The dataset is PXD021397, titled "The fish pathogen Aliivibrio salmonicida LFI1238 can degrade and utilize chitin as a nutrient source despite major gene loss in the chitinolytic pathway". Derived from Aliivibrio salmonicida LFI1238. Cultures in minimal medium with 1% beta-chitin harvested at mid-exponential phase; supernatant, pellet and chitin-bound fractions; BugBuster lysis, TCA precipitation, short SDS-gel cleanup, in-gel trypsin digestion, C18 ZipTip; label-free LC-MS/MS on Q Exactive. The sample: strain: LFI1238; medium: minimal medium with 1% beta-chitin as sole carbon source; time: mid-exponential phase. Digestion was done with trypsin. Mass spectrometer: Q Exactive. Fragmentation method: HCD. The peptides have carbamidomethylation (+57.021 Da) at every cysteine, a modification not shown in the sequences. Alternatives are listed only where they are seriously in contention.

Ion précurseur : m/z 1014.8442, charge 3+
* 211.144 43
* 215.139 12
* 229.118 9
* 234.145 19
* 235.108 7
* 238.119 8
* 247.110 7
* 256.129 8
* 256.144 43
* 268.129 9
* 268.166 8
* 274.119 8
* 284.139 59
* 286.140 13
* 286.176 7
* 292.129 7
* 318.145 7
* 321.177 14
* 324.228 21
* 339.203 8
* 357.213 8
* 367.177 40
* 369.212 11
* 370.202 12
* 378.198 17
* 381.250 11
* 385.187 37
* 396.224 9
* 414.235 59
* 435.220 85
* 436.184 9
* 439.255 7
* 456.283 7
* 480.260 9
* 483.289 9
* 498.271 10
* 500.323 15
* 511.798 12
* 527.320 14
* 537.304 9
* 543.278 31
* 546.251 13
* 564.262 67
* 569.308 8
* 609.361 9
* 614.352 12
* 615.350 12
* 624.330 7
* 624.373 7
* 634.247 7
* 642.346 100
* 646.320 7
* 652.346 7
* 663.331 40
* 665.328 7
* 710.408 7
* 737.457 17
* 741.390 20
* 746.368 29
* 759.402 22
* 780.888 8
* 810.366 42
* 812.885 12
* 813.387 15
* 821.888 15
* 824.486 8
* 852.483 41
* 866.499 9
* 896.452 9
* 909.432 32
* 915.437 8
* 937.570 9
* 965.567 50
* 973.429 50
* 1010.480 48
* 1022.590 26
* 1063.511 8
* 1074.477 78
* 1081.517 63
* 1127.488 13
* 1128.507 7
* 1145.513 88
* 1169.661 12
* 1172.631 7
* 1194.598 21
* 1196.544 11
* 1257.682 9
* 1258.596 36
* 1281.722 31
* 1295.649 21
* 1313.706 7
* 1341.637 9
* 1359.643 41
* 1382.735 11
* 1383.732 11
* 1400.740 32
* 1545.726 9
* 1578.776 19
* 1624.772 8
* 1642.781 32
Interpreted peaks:
234.145 y2
321.177 y3
378.198 y4
435.220 y5
564.262 y6
663.331 y7
810.366 y8
973.429 y9
1074.477 y10
1145.513 y11
1258.596 y12
1359.643 y13
1545.726 y14
1642.781 y15
821.888 y15++
229.118 b2
357.213 b3
414.235 b4
543.278 b5
642.346 b6
370.202 b7++
852.483 b8
965.567 b9
483.289 b9++
1022.590 b10
511.798 b10++
1169.661 b11
1313.706 b13
1400.740 b14
546.251 y6-H2O
274.119 y6-NH3++
746.368 y8-CH4SO
909.432 y9-CH4SO
1010.480 y10-CH4SO
1081.517 y11-CH4SO
1194.598 y12-CH4SO
1341.637 y13-H2O
1578.776 y15-CH4SO
1624.772 y15-H2O
812.885 y15-H2O++
813.387 y15-NH3++
339.203 b3-H2O
396.224 b4-H2O
624.330 b6-H2O
1382.735 b14-H2O
1295.649 b24-H2O++
614.352 a6
824.486 a8
937.570 a9
211.144 PL internal
215.139 TL internal
235.108 FS internal
247.110 M(+15.99)V internal
256.144 PW-CO internal
268.129 GEV-H2O internal
268.166 TLA-H2O internal
284.139 PW internal
286.140 GEV internal
286.176 TLA internal
292.129 GFS internal
324.228 PLI internal
367.177 PWT-H2O internal
381.250 PLIG internal
385.187 PWT internal
439.255 EVPL internal
498.271 PWTL internal
569.308 PWTLA internal
615.350 PLIGFS internal
1383.732 b14-H2O 13C
Peptide: DLKGEVPLIGFSGSPWTLATYM(+15.99)VEGGSSK - confident, 99%
Calculated monoisotopic mass: 3041.5056 Da | Cleavages seen: 25 of 28 | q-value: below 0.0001 | From protein: Uroporphyrinogen decarboxylase (hemE, B6ENB7) | Protein's organism: Aliivibrio salmonicida | Observed mass: 3041.511 Da | Stretches of unproven order: D1-L2, S12-G13, S28-K29